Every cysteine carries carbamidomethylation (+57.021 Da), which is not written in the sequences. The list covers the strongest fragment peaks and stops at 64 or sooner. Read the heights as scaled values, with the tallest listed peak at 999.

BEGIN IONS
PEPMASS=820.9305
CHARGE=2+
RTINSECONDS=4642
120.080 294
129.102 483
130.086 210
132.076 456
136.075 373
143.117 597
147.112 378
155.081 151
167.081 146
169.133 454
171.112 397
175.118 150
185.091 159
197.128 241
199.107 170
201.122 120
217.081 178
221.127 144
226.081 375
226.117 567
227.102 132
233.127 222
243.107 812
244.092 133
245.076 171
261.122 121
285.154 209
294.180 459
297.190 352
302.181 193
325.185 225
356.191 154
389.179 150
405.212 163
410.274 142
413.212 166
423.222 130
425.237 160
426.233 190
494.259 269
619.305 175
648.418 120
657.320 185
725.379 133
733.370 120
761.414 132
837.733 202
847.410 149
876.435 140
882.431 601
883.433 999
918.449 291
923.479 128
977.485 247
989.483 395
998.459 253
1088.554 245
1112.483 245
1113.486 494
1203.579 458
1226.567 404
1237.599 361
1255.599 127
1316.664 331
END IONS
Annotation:
147.112  y1
733.370  y6
847.410  y7
918.449  y8
989.483  y9
1088.554  y10
1203.579  y11
1316.664  y12
226.117  b3
325.185  b4
129.102  y1-H2O
130.086  y1-NH3
297.190  a4
Candidate peptides:
#1 AGPVLDVAANSQEELK: 0.99
Modifications: none
Formula: C70H117N19O26
Monoisotopic mass: 1639.8417 Da
Explained intensity: 24%
Cleavages seen: 9 of 15
Measured neutral mass: 1639.846 Da
Order not shown by the fragments: A1-P3, S11-L15
Probable co-eluting peptide: AVNQLDDPQYAEFK, charge 2, m/z 819.39; its peaks: b2 171.112, b3 285.154, y2 294.180, b4 413.212, y3 423.222, y4 494.259, y5 657.320, y7 882.431, y9 1112.483

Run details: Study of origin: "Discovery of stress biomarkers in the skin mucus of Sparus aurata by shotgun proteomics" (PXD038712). Sample organism: Sparus aurata. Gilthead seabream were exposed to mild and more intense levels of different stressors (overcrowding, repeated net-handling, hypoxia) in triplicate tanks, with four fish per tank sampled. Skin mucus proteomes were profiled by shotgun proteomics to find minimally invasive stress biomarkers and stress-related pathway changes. Experimental condition: material: skin mucus; treatment: hypoxia. Cleavage enzyme: trypsin. Acquisition instrument: Q Exactive.